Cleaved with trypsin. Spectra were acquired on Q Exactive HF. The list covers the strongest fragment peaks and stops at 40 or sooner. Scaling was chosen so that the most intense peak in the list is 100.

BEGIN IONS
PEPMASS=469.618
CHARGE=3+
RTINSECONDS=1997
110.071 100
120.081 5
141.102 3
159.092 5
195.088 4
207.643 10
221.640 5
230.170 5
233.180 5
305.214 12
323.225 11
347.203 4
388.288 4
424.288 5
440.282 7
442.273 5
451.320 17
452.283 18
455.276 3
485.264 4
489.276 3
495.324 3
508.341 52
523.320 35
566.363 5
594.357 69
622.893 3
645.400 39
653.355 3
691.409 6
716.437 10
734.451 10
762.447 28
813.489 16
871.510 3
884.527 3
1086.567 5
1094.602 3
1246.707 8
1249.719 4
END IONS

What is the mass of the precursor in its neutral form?
1405.832 Da [(m/z − 1.00728) × 3].

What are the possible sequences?
(tmtpro)-FAAPAHGK(tmtpro)
Confidence: near certain

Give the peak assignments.
ion	m/z
immonium H	110.07
b3	594.36
y2	508.34
y3	645.40
b2	523.32
b5	762.45
b1	452.28
y1	451.32
y5	813.49
cleaved tag	305.21
a5	734.45
y4	716.44
b4	691.41
a1	424.29
a3	566.36
immonium F	120.08
internal-HG	195.09
a2	495.32
y6	884.53

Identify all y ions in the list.
y1, y2, y3, y4, y5 and y6.

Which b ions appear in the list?
b1, b2, b3, b4 and b5.

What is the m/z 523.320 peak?
m/z 523.320 = b2; the first 2 residues (FA), charge 1+.

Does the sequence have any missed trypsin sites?
It has none.